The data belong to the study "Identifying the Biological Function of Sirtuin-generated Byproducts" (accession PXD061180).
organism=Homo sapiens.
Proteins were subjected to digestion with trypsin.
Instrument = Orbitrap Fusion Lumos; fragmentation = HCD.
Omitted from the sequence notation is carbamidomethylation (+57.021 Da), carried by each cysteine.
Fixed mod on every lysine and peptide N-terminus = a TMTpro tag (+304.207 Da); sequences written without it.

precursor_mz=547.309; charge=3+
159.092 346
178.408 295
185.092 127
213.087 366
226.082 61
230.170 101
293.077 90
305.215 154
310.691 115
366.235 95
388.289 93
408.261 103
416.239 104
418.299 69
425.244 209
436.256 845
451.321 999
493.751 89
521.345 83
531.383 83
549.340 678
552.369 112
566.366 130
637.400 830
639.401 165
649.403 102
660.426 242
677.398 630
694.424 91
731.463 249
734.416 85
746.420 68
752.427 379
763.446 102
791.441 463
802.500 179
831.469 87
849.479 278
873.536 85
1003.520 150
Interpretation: MLQNPDWK
Probability: 99%
PTMs: only the fixed ones
Theoretical neutral mass: 1638.9049 Da
Explained intensity: 76%
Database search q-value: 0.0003
From protein: Importin-5 (IPO5, O00410)
Residues: 366-373
Organism: Homo sapiens
Termini: one end was not made by the enzyme
Assigned peaks: 159.092 W immonium, 185.092 internal PD-CO, 213.087 internal PD, 305.215 cleaved tag, 310.691 y2-NH3 2+, 408.261 a1, 416.239 y4-H2O 2+, 425.244 y4 2+, 436.256 b1, 451.321 y1, 521.345 a2, 549.340 b2, 637.400 y2, 649.403 a3, 677.398 b3, 734.416 y3-H2O, 752.427 y3, 763.446 a4, 791.441 b4, 831.469 y4-H2O, 849.479 y4, 1003.520 b6